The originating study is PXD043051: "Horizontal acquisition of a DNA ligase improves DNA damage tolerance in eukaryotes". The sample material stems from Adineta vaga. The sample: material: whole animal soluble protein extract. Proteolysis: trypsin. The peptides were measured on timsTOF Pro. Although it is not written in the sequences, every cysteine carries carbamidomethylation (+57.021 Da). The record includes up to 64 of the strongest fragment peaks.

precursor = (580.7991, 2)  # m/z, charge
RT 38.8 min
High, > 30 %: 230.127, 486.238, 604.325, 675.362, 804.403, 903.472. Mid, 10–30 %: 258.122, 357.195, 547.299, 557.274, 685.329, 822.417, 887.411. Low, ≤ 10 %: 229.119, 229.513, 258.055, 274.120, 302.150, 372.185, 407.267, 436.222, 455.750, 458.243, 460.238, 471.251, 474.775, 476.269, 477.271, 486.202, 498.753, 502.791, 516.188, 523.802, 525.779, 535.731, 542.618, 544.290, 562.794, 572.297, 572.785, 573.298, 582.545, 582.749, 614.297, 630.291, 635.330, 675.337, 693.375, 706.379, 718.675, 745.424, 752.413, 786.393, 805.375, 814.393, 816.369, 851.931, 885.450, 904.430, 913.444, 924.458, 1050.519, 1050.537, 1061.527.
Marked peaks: nothing assigned
Peptide call: no reliable match
Neutral mass: 1159.584 Da